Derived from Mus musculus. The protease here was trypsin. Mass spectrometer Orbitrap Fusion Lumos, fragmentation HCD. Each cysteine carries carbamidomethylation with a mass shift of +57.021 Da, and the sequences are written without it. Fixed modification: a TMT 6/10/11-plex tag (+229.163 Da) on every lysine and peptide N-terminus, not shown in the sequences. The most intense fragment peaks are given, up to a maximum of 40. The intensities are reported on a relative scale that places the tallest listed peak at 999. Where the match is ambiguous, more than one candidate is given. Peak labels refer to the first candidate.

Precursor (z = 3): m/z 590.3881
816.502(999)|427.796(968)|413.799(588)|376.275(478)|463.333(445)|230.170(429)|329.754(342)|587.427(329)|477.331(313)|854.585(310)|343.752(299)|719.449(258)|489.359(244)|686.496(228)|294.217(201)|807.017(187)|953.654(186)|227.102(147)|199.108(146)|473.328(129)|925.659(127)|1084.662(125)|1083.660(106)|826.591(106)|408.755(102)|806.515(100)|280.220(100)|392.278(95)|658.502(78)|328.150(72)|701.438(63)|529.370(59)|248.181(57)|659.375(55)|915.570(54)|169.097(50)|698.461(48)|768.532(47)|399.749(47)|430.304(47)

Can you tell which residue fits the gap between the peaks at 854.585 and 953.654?
The separation is 99.069, consistent with valine (V) at residue mass 99.068.

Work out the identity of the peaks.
{"y1+": 376.275, "y2+": 489.359, "y4+": 719.449, "y5+": 816.502, "y5++": 408.755, "y6+": 915.570, "y8+": 1083.660, "b1+": 587.427, "b1++": 294.217, "b2+": 686.496, "b2++": 343.752, "b3++": 392.278, "b4+": 854.585, "b4++": 427.796, "b5+": 953.654, "b5++": 477.331, "y4-H2O+": 701.438, "y5-H2O++": 399.749, "a2+": 658.502, "a4+": 826.591, "a5+": 925.659, "int(PA)": 169.097, "int(PE-CO)": 199.108, "int(PE)": 227.102, "int(PET)": 328.150, "tag ion": 230.170, "y8+ isotope": 1084.662}

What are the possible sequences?
KVPAVPETLK
Confidence: near certain

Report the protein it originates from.
Large ribosomal subunit protein uL30 (Rpl7, P14148), residues 32 to 41.

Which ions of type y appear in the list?
y1, y2, y4, y5, y6 and y8.

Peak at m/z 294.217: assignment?
You are looking at b1++ at m/z 294.217, which corresponds to the first residue (K), charge 2+.

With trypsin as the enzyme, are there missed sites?
1; cleavage was missed after K1.